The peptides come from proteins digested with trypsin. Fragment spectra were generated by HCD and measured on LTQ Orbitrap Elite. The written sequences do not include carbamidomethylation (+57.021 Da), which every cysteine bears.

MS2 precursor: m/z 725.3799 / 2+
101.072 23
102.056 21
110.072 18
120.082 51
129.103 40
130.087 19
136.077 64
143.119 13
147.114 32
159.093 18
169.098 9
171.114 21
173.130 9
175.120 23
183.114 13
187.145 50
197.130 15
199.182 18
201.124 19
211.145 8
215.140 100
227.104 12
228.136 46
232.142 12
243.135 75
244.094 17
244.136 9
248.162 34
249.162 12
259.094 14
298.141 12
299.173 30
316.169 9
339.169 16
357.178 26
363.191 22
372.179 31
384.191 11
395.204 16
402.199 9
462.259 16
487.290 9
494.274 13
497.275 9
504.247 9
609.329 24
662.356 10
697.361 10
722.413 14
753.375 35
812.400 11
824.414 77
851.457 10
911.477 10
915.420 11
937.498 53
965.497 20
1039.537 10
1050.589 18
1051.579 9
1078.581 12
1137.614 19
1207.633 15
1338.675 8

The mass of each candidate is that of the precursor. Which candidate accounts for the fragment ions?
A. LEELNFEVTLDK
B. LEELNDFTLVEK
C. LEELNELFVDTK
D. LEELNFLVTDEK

LEELNELFVDTK, listed as C.

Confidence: 99%
Fragment assignments: 102.056 -> imm. E | 120.082 -> imm. F | 129.103 -> y(1)-H2O | 130.087 -> y(1)-NH3 | 147.114 -> y(1) | 215.140 -> a(2) | 243.135 -> b(2) | 248.162 -> y(2) | 339.169 -> int(ELN-H2O) | 357.178 -> int(ELN) | 363.191 -> y(3) | 372.179 -> b(3) | 462.259 -> y(4) | 504.247 -> int(NELF) | 609.329 -> y(5) | 722.413 -> y(6) | 824.414 -> b(7)-NH3 | 851.457 -> y(7) | 965.497 -> y(8) | 1078.581 -> y(9) | 1207.633 -> y(10)